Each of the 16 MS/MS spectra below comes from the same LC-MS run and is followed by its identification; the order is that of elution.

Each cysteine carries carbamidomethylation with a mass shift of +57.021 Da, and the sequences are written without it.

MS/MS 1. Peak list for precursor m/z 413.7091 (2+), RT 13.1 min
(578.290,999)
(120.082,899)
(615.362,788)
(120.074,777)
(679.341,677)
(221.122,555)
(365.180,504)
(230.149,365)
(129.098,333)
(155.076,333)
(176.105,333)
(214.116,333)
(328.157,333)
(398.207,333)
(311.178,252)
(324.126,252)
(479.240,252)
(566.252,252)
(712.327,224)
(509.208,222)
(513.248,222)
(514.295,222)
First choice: FTVNAM(+15.99)K (confidence 95%)
PTMs: oxidation on M6
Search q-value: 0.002
Residues the ladder does not order: V3-N4, A5-K7
Assignments:
imm(F)	120.082
y2-CH4SO	230.149
y3	365.180
y5-CH4SO	514.295
y5	578.290
y6	679.341

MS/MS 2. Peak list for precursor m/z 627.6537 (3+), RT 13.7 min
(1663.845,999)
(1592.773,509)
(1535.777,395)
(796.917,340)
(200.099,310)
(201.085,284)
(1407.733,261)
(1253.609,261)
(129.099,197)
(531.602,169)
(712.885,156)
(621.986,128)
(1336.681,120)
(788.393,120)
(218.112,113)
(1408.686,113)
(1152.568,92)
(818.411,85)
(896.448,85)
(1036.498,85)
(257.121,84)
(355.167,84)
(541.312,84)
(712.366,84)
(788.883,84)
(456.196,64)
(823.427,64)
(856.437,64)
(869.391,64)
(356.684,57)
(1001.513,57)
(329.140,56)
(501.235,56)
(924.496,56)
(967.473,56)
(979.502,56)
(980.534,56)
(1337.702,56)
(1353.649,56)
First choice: AGKPEQTLVRPDDQGAQA (confidence 90%)
PTMs: none
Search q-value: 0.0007
Residues the ladder does not order: A1-T7, L8-D13
Assignments:
y2-NH3	201.085
y2	218.112
y4-NH3	329.140
b7 2+	356.684
p-NH3 3+	621.986
b7	712.366
b15-NH3 2+	788.393
b15 2+	796.917
b16-H2O 2+	823.427
b17 2+	896.448
y11-NH3	1152.568
y12-NH3	1253.609
b13	1407.733
b14	1535.777
b15	1592.773
b16	1663.845

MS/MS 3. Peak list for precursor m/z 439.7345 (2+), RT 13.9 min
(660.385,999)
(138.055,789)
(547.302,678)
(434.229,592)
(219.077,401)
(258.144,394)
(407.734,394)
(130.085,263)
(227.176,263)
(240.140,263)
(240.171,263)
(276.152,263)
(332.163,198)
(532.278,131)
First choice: AM(+15.99)LLSAEK (confidence 99%)
PTMs: oxidation on M2
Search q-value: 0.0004
Residues the ladder does not order: A1-M2, L4-S5, E7-K8
Assignments:
y1-NH3	130.085
b2	219.077
y2-H2O	258.144
y2	276.152
b3	332.163
p-CH4SO 2+	407.734
b5	532.278
y5	547.302
y6	660.385

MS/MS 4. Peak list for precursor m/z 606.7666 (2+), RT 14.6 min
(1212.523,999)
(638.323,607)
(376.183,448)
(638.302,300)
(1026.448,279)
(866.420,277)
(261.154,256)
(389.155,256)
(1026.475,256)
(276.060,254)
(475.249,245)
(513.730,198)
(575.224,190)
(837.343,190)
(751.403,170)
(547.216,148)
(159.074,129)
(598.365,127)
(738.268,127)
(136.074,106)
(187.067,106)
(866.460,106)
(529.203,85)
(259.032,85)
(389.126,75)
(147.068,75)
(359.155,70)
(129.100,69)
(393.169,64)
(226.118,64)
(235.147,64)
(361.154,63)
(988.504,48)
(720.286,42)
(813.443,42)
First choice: GECDIYVDNK (confidence 90%)
PTMs: only the fixed ones
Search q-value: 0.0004
Residues the ladder does not order: G1-E2, N9-K10
Assignments:
imm(Y)	136.074
a2	159.074
y2	261.154
y3-NH3	359.155
y3	376.183
y4	475.249
y8 2+	513.730
a5	547.216
b5	575.224
y5	638.323
b6	738.268
y6	751.403
b7	837.343
y7	866.420
y8	1026.448
p	1212.523

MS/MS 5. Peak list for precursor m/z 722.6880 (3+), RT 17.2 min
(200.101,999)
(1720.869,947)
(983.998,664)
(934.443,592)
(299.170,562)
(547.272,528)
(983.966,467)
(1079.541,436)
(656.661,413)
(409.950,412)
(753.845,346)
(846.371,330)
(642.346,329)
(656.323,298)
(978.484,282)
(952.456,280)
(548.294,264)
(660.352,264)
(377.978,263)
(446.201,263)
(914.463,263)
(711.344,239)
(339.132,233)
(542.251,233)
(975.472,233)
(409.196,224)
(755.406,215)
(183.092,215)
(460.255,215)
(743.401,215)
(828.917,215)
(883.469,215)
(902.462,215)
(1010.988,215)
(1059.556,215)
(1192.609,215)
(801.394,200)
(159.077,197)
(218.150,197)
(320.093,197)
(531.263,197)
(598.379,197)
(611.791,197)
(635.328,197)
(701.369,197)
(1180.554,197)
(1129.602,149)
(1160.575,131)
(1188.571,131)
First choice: AQVM(+15.99)GDLDKLTGNM(+15.99)ISNQAK (confidence 90%)
PTMs: oxidation on M4 and oxidation on M14
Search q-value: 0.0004
Residues the ladder does not order: A1-Q2, G5-D8, L10-T11, G12-M14, I15-S16, N17-Q18, A19-K20
Assignments:
internal-TG	159.077
b2	200.101
y2	218.150
b3	299.170
internal-M(+15.99)GD	320.093
b4	446.201
y4	460.255
y10-H2O 2+	531.263
y6-H2O	642.346
y18 3+	656.323
y18 3+ M+1	656.661
y7-CH4SO	743.401
b14 2+	753.845
b15-H2O 2+	801.394
b8	846.371
y17 2+	934.443
y18-NH3 2+	975.472
y9	978.484
y18 2+	983.998
b11	1188.571
y11	1192.609
y16	1720.869

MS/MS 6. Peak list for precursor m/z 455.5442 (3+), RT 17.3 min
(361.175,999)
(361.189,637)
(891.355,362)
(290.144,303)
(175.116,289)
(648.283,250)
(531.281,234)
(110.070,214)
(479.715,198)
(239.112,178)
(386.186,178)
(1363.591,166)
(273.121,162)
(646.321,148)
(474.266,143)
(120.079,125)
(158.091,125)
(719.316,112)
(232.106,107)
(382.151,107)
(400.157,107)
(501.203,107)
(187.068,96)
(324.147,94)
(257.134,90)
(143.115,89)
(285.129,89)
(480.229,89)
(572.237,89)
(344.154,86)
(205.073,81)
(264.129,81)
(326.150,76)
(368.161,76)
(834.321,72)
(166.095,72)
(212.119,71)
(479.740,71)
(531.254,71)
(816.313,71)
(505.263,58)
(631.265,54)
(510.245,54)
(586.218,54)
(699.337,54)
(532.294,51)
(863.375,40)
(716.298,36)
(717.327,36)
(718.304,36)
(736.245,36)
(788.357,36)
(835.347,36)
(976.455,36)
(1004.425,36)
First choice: FTHFDADGLADR (confidence 99%)
PTMs: none
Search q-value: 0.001
Residues the ladder does not order: F1-H3, F4-D5
Assignments:
imm(H)	110.070
imm(F)	120.079
y1-NH3	158.091
y1	175.116
internal-TH	239.112
y2-NH3	273.121
y2	290.144
y3-NH3	344.154
y3	361.189
b3	386.186
y4	474.266
y5	531.281
y6	646.321
b5	648.283
y7-H2O	699.337
b6	719.316
b8	891.355

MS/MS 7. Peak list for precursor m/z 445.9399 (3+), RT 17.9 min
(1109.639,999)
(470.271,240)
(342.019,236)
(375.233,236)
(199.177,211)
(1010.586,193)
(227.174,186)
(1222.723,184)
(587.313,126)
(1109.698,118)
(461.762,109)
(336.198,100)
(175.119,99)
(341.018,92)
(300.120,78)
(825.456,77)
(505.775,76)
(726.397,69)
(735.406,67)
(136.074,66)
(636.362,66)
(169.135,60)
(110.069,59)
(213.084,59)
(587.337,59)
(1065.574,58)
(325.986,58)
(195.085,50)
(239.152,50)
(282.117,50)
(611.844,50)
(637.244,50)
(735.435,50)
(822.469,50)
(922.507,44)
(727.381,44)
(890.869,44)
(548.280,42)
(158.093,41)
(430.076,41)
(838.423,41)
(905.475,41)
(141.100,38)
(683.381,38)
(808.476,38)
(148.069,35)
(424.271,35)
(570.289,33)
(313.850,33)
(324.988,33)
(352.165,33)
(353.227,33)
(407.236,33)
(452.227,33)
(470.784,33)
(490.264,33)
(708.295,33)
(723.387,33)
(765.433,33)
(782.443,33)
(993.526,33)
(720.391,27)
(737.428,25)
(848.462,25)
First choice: LLVAPVRPDSLR (confidence 99%)
PTMs: none
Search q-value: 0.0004
Residues the ladder does not order: P5-R7, S10-L11
Assignments:
y1-NH3	158.093
y1	175.119
a2	199.177
b2	227.174
internal-PDS	300.120
internal-PVR	353.227
y3	375.233
y8-NH3 2+	461.762
y8 2+	470.271
y4	490.264
y5-NH3	570.289
y5	587.313
y6-NH3	726.397
y7-NH3	825.456
y8-NH3	922.507
y9	1010.586
y10	1109.639
y11	1222.723

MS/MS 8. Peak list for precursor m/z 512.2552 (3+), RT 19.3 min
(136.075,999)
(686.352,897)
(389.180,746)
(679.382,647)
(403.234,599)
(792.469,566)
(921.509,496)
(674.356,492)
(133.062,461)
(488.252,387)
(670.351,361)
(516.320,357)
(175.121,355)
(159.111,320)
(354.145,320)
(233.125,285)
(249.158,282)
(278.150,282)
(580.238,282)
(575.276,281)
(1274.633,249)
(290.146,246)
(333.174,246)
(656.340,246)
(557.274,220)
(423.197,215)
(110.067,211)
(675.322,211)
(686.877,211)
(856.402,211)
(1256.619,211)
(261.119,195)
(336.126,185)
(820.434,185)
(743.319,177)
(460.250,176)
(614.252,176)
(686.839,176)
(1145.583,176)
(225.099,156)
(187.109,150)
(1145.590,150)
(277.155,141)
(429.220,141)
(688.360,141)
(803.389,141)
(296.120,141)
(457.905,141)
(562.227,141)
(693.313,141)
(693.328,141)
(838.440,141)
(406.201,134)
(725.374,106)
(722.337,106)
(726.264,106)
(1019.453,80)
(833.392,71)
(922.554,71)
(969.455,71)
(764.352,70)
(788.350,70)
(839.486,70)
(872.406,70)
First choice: YPESHELYILDR (confidence 99%)
PTMs: none
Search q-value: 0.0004
Residues the ladder does not order: S4-H5
Assignments:
imm(Y)	136.075
y1	175.121
internal-SH	225.099
a2	233.125
b2	261.119
internal-LY	277.155
y2	290.146
internal-ESH	354.145
y3	403.234
internal-ELY	406.201
y11 3+	457.905
y4	516.320
internal-PESHE	580.238
b5	614.252
y5	679.382
y11 2+	686.352
internal-PESHEL	693.328
y6	792.469
b7	856.402
y7	921.509
b8	1019.453
y9	1145.590
y10-H2O	1256.619
y10	1274.633

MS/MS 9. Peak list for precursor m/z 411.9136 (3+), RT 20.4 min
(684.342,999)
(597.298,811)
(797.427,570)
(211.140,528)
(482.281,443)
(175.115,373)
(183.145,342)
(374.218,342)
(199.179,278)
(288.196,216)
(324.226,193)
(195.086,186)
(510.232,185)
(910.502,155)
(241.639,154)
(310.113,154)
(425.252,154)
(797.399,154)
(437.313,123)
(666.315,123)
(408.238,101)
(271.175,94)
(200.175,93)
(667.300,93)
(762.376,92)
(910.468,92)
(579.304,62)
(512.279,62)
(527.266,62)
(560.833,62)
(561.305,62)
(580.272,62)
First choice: LPLILSDGHLR (confidence 99%)
PTMs: none
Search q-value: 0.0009
Residues the ladder does not order: P2-L3, S6-D7, G8-R11
Assignments:
y2-NH3	271.175
internal-DGH	310.113
b3	324.226
y10 3+	374.218
y3-NH3	408.238
b4	437.313
y4	482.281
y10 2+	560.833
y5-H2O	579.304
y5-NH3	580.272
y6	684.342
y7	797.427
y8	910.502

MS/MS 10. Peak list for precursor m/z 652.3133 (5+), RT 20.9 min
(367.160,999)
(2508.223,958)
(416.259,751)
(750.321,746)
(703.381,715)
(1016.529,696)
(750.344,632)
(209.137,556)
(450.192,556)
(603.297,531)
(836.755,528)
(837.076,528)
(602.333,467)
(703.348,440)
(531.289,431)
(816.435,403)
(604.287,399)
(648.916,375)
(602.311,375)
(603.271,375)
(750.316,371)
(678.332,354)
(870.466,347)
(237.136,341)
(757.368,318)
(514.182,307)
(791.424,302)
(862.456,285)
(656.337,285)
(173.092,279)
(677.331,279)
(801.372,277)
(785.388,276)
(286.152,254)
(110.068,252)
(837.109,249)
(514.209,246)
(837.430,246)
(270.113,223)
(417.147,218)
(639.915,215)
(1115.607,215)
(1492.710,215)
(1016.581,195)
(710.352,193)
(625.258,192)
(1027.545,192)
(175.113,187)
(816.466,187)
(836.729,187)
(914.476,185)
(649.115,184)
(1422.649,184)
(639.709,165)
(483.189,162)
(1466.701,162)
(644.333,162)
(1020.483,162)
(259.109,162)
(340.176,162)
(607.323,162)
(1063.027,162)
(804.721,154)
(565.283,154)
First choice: HVPPGDM(+15.99)PGGTAAADAAHTEDKVAELTADLQR (confidence 90%)
PTMs: oxidation on M7
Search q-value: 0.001
Residues the ladder does not order: H1-V2, P3-D6, P8-G9, G10-A12, A13-K22, A24-E25, L30-R32
Assignments:
imm(H)	110.068
a2	209.137
b2	237.136
y2-NH3	286.152
internal-PPGD	367.160
y3	416.259
internal-PGDM(+15.99)	417.147
y4	531.289
y5	602.333
b6	603.297
p-NH3 5+	648.916
p-NH3 5+ M+1	649.115
y6	703.381
b7	750.321
y23 3+	785.388
y7	816.466
y25 3+	836.755
y9	1016.529
y20 2+	1063.027
y10	1115.607
y25	2508.223

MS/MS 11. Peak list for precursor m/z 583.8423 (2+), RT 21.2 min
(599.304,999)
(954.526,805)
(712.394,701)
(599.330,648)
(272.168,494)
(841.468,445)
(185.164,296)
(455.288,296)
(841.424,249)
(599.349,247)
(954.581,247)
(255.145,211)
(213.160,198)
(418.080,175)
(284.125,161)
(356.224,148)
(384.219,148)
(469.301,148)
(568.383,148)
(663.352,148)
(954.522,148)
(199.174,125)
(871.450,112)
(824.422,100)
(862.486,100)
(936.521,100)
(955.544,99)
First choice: VLLELPTEPR (confidence 90%)
PTMs: none
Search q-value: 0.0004
Residues the ladder does not order: V1-L2, L3-E4, P6-E8, P9-R10
Assignments:
a2	185.164
b2	213.160
y2-NH3	255.145
y2	272.168
b4	455.288
internal-LLEL	469.301
y5	599.304
y6	712.394
y7-NH3	824.422
y8-H2O	936.521
y8	954.526

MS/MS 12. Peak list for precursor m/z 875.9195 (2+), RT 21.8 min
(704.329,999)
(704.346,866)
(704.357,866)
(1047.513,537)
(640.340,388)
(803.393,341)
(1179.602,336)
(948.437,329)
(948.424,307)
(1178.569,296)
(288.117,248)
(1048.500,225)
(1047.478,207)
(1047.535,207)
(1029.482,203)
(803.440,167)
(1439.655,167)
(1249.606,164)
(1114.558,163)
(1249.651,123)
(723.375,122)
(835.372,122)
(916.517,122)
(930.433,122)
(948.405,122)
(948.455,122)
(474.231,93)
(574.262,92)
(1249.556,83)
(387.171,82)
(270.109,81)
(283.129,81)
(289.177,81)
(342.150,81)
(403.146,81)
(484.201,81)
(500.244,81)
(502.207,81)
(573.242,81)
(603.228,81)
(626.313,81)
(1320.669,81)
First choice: DVSEAAFDLVPNQAM(+15.99)K (confidence 90%)
PTMs: oxidation on M15
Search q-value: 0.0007
Residues the ladder does not order: D1-E4, F7-L9, P11-K16
Assignments:
internal-SEA	288.117
b5-H2O	484.201
b5	502.207
b6	573.242
y6	704.346
y7	803.393
b9-H2O	930.433
b9	948.437
b10-H2O	1029.482
b10	1047.513
y10	1178.569
y11	1249.606
y12	1320.669
b14-H2O	1439.655

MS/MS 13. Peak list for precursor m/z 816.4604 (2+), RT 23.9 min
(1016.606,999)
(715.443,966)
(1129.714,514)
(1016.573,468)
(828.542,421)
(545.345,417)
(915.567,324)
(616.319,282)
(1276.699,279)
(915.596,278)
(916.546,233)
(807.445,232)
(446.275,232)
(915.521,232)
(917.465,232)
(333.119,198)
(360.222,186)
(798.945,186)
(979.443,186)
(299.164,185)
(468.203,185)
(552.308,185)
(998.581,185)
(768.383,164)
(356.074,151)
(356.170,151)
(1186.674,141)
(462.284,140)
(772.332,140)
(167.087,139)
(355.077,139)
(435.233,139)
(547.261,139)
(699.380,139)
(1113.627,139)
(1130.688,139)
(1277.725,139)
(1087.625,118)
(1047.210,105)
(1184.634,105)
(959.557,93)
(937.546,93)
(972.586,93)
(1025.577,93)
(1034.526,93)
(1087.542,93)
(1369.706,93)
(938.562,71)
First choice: GLGQM(+15.99)LTSIGIVSLAR (confidence 90%)
PTMs: oxidation on M5
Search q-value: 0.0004
Residues the ladder does not order: G1-M5, G10-I11, S13-R16
Assignments:
y4	446.275
y5	545.345
b6	616.319
y7	715.443
p-H2O 2+	807.445
y8	828.542
y9	915.567
b9	917.465
y10-H2O	998.581
y10	1016.606
y11	1129.714
b12	1186.674

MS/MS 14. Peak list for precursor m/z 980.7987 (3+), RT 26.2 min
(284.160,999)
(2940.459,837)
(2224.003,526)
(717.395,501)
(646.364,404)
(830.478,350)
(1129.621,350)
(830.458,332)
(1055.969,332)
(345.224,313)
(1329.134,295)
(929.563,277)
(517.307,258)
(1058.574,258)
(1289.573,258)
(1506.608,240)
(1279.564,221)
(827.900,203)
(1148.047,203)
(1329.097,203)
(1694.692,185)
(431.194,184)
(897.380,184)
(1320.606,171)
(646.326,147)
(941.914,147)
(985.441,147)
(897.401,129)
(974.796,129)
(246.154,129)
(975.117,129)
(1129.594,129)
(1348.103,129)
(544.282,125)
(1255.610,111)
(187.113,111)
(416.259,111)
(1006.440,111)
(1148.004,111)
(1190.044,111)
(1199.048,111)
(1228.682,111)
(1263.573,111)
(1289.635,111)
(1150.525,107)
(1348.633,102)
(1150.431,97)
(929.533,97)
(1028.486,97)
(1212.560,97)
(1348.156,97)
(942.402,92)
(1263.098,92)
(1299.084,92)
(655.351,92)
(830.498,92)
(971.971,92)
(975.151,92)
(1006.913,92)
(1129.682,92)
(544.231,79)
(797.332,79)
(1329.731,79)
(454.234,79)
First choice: TVGDVTCTGCVESSASTVAEVIAETAVAR (confidence 90%)
PTMs: only the fixed ones
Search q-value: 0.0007
Residues the ladder does not order: T1-S16, A28-R29
Assignments:
y2	246.154
y3	345.224
y4	416.259
b5-H2O	454.234
y5	517.307
y6	646.364
y7	717.395
y8	830.478
y9	929.533
p-H2O 3+	974.796
p-NH3 3+	975.117
y10	1058.574
y11	1129.621
y12	1228.682
y13	1329.731
b15-H2O	1506.608
b17-H2O	1694.692
b22	2224.003

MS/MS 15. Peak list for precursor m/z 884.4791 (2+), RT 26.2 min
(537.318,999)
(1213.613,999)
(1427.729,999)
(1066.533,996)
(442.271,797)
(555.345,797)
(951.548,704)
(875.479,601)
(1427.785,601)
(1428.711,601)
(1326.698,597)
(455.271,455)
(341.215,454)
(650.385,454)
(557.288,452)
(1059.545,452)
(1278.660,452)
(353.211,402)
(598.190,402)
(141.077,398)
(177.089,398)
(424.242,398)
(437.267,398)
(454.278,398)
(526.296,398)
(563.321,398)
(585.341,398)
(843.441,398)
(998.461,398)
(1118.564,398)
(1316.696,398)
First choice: ALGVTLFDTAEIYGLGK (confidence 90%)
PTMs: none
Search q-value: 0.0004
Residues the ladder does not order: A1-V4, D8-E11, I12-K17
Assignments:
b4	341.215
b6	555.345
y6	650.385
p-H2O 2+	875.479
y10	1066.533
b11	1118.564
y11	1213.613
y12	1326.698
y13	1427.729

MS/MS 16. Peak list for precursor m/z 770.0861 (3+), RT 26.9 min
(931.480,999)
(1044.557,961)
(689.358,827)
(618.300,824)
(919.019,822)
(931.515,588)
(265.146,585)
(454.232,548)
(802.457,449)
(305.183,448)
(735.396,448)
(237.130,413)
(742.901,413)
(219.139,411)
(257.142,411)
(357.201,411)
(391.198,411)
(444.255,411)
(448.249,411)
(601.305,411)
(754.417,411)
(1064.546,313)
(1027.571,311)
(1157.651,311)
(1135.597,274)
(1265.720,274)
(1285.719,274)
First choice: AGELTPALAAQQILEIANLTDR (confidence 90%)
PTMs: none
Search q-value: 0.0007
Residues the ladder does not order: A1-T5, P6-A9, A10-Q11, A17-L19, T20-R22
Assignments:
y3	391.198
b5-H2O	454.232
y5-NH3	601.305
y6	689.358
b8-H2O	735.396
y13 2+	742.901
y7	802.457
y17 2+	919.019
y8	931.480
y9	1044.557
y10	1157.651
y11	1285.719

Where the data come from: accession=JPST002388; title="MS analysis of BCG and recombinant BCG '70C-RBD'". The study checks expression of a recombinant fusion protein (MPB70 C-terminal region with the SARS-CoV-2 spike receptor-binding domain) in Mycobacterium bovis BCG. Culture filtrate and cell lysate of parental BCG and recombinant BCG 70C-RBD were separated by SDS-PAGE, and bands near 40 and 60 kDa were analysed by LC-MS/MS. Conditions of this sample: organism: Mycobacterium bovis BCG; medium: Sauton medium; extract: SDS-PAGE gel band, in-gel trypsin digest. Proteins were proteolysed with trypsin. These spectra were measured on TripleTOF 5600.